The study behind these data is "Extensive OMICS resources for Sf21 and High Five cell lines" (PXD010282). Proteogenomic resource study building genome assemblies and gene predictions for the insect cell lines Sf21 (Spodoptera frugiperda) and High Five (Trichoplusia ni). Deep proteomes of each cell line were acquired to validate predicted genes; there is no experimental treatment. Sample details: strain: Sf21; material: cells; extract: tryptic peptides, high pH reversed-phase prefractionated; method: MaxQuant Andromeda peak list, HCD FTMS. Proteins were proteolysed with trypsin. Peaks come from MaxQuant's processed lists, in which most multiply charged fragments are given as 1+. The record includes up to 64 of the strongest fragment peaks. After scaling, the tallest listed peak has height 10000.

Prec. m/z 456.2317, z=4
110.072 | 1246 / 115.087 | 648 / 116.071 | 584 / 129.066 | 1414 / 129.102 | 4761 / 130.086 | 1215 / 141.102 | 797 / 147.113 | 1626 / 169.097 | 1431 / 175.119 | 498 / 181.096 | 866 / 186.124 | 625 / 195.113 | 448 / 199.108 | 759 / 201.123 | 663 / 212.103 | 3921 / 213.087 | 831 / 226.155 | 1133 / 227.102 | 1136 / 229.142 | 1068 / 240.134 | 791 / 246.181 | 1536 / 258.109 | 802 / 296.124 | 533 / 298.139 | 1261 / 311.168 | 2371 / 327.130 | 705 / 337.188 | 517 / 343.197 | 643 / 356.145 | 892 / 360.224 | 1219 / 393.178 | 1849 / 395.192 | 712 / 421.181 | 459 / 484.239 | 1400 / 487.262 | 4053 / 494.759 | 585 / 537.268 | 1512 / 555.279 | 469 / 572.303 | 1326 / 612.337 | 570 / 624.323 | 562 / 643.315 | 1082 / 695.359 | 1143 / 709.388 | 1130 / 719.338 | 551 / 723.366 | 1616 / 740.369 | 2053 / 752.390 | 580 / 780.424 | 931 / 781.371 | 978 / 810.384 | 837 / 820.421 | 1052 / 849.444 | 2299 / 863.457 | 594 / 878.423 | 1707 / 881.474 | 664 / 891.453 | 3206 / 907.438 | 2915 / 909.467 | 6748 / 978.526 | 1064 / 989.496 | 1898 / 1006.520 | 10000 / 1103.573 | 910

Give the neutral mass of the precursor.
Result 1820.898 Da; calc: (m/z − 1.00728) × 4.

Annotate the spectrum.
b9	1006.52
b8	909.47
y1-H2O	129.10
internal-PN	212.10
b8-H2O	891.45
internal-PNV	311.17
y8-CH4SO	849.44
b9-NH3	989.50
y1	147.11
y2	246.18
b3-H2O 2+	169.10
b4	484.24
y5	572.30
internal-PAE	298.14
y3	360.22
y1-NH3	130.09
internal-PE	227.10
b2	226.16
b6	709.39
y4 2+	229.14
a9	978.53
b7	780.42
b10	1103.57
internal-PEE	356.15
internal-DP	213.09
internal-PE-CO	199.11
internal-PAEP	395.19
internal-DPN	327.13
a8	881.47
y3-NH3	343.20
b9-H2O 2+	494.76
y7-CH4SO	752.39
b5	612.34
y6	719.34
b3-H2O	337.19
y5-NH3	555.28
internal-PP	195.11

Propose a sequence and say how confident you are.
KPEEKPAEPPM(+15.99)DPNVK
ID confidence: 99%

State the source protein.
Nucleosome assembly protein 1-like 1 isoform X1 (LOC118270957, A0A9R0D6Y5, Spodoptera frugiperda), residues 177 to 192.

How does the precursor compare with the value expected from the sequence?
The calculated value is m/z 456.2317, and the resulting error is -0.1 ppm.

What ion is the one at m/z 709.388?
Ion b6 is the peak at m/z 709.388: the first 6 residues (KPEEKP), charge 1+.